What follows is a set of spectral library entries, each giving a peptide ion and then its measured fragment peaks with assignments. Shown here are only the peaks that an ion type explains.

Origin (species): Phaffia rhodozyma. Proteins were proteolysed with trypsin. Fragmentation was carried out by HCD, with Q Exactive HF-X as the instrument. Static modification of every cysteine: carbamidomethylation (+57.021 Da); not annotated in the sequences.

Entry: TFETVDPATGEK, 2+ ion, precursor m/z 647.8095
120.081 0.09 [Imm-F];
129.102 0.03 [y(1)-H2O];
130.086 0.02 [y(1)-NH3];
147.113 0.02 [y(1)];
169.097 0.01 [int. PA];
173.128 0.04 [int. TV-CO];
185.092 0.02 [int. DP-CO];
201.123 0.07 [int. TV];
203.103 0.01 [int. ET-CO];
213.087 0.04 [int. DP];
221.128 1.00 [a(2)];
231.097 0.03 [int. ET];
249.123 0.35 [b(2)];
270.145 0.01 [int. PAT];
277.118 0.04 [int. FE];
333.176 0.06 [y(3)];
360.155 0.03 [b(3)-H2O];
378.165 0.07 [b(3)];
434.224 0.08 [y(4)];
461.203 0.05 [b(4)-H2O];
479.212 0.02 [b(4)];
505.263 0.02 [y(5)];
584.305 0.04 [y(6)-H2O];
588.282 0.01 [y(11)-H2O++];
602.314 0.66 [y(6)];
699.335 0.02 [y(7)-H2O];
717.340 0.19 [y(7)];
816.409 0.12 [y(8)];
917.457 0.22 [y(9)];
1028.488 0.09 [y(10)-H2O];
1046.500 0.26 [y(10)]
Assignment confidence: 99%

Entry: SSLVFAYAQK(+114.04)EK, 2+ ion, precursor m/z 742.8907
120.081 0.29 [Imm-F];
129.102 0.29 [y(1)-H2O];
136.076 0.21 [Imm-Y];
147.113 0.16 [y(1)];
175.071 0.09 [b(2)];
270.144 0.94 [b(3)-H2O];
288.155 0.78 [b(3)];
359.228 0.14 [a(4)];
387.223 0.27 [b(4)];
518.295 0.25 [y(3)];
571.285 0.09 [int. AQK(+114.04)E];
629.321 0.10 [y(4)-NH3];
646.349 0.16 [y(4)];
717.389 0.41 [y(5)];
880.453 0.59 [y(6)];
951.489 0.55 [y(7)];
1098.556 1.00 [y(8)];
1197.619 0.20 [y(9)]
Assignment confidence: 99%

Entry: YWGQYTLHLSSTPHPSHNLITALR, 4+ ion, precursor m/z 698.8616
110.071 0.16 [Imm-H];
136.076 1.00 [Imm-Y];
159.092 0.29 [Imm-W];
175.119 0.10 [y(1)];
186.087 0.14 [int. GQ];
235.119 0.08 [int. PH];
251.150 0.08 [int. LH];
258.108 0.15 [int. SST-H2O];
276.119 0.07 [int. SST];
322.155 0.50 [a(2)];
350.150 0.21 [b(2)];
561.323 0.24 [y(10)++];
573.373 0.07 [y(5)];
627.673 0.11 [y(17)+++];
678.381 0.09 [y(12)++];
753.406 0.07 [y(20)+++];
753.739 0.12 [y(20)+++ M+1];
772.416 0.06 [y(14)++];
800.496 0.06 [y(7)];
815.099 0.44 [y(22)+++];
872.477 0.20 [y(16)++];
877.123 0.08 [y(23)+++];
937.562 0.07 [y(8)];
941.008 0.20 [y(17)++];
997.552 0.06 [y(18)++];
1121.644 0.22 [y(10)]
Assignment confidence: 99%

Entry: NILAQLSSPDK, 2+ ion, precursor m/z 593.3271
129.102 0.20 [y(1)-H2O];
130.086 0.05 [y(1)-NH3];
147.113 0.19 [y(1)];
200.139 1.00 [a(2)];
228.134 0.38 [b(2)];
313.187 0.08 [int. LAQ];
341.218 0.14 [b(3)];
359.192 0.20 [y(3)];
426.271 0.03 [int. ILAQ];
446.224 0.10 [y(4)];
533.256 0.12 [y(5)];
646.339 0.09 [y(6)];
757.374 0.06 [y(7)-NH3];
774.397 0.08 [y(7)];
845.435 0.35 [y(8)];
958.520 0.47 [y(9)]
Assignment confidence: 99%

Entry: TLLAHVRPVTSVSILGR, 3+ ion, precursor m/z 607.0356
110.071 0.09 [Imm-H];
171.112 0.04 [int. LG];
175.119 0.14 [y(1)];
187.144 1.00 [a(2)];
197.128 0.04 [b(2)-H2O];
215.139 0.56 [b(2)];
328.222 0.12 [b(3)];
345.224 0.05 [y(3)];
371.228 0.05 [int. SILG];
497.964 0.08 [y(14)+++];
535.656 0.18 [y(15)+++];
545.340 0.15 [y(5)];
592.859 0.11 [y(11)++];
601.362 0.05 [prec-NH3+++];
642.393 0.23 [y(12)++];
710.922 0.46 [y(13)++];
731.439 0.06 [y(7)];
746.440 0.71 [y(14)++];
794.466 0.04 [y(15)-NH3++];
802.982 0.98 [y(15)++];
832.480 0.04 [y(8)];
1028.609 0.09 [y(10)]
Assignment confidence: 99%